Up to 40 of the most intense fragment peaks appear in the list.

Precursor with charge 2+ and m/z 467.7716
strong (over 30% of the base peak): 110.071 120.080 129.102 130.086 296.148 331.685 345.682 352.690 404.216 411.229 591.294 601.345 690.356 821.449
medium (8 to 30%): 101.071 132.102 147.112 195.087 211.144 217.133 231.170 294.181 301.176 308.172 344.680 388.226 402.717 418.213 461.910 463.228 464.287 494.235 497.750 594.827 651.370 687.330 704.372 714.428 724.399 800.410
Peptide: LPQVEHVL
Confidence: 60%
Close rivals: LPHQDVLI (5%); IPVEHQVL (5%)
Neutral mass: 933.529 Da
What each peak is (first sequence):
Q immonium	101.071
H immonium	110.071
y1	132.102
b2	211.144
y2	231.170
b6(2+)	352.690
y7-NH3(2+)	402.717
y7(2+)	411.229
int(QVEH)	494.235
int(PQVEHV)	690.356
b6	704.372
y6	724.399
y7	821.449
Probable co-eluting peptide: KTNDEVIHGIFK (3+, m/z 467.59): y1 147.112, y2 294.181, y4 464.287, y5 601.345, b6 687.330, y6 714.428, b7 800.410

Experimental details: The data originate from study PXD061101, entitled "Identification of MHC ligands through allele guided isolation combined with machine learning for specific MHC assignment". The sample under study is from Homo sapiens. Experimental condition: strain: LP-1; material: cell line MHC class I immunopeptides; extract: sequential acetonitrile elution (mix). These are peptides measured without any protease digest. The instrument was Q Exactive, and the fragmentation method was HCD.